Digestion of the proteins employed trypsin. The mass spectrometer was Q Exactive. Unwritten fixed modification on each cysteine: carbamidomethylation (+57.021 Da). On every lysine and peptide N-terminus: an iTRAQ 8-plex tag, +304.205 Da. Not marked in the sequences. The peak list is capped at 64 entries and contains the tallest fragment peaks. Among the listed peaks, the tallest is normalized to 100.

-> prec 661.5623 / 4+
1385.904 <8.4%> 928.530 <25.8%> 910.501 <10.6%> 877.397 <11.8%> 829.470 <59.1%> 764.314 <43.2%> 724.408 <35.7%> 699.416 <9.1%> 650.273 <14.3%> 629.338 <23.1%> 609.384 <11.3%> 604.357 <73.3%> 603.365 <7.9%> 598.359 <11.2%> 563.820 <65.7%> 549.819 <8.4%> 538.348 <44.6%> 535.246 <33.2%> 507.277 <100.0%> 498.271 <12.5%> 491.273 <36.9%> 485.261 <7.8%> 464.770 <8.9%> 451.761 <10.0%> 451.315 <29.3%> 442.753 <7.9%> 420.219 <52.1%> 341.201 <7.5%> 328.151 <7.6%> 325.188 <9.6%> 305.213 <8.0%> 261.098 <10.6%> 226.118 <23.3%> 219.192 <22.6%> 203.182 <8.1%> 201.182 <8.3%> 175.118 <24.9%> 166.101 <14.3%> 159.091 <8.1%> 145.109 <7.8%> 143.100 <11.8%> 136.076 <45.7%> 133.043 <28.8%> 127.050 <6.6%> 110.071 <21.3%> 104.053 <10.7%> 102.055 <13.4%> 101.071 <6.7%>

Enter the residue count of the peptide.
Peptide length = 20 residues.

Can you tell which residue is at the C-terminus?
R (arginine).

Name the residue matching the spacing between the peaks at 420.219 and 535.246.
The gap amounts to 115.027; the matching residue is aspartate (D) at residue mass 115.027.

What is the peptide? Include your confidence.
GVHTWQLMYGCELNDDGSTR - 0.99

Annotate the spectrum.
m/z 175.118: y1
m/z 420.219: y4
m/z 535.246: y5
m/z 650.273: y6
m/z 764.314: y7
m/z 877.397: y8
m/z 598.359: b3
m/z 699.416: b4
m/z 507.277: b6^2
m/z 563.820: b7^2
m/z 629.338: b8^2
m/z 341.201: b4-18^2
m/z 498.271: b6-18^2
m/z 101.071: imm(Q)
m/z 102.055: imm(E)
m/z 104.053: imm(M)
m/z 110.071: imm(H)
m/z 133.043: imm(C(cam))
m/z 136.076: imm(Y)
m/z 159.091: imm(W)
m/z 305.213: whole tag

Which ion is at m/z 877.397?
m/z 877.397: y8, the last 8 residues (LNDDGSTR), charge 1+.

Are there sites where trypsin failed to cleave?
None were missed.

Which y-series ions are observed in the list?
y1, y4, y5, y6, y7 and y8.

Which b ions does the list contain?
b3, b4, b6, b7 and b8.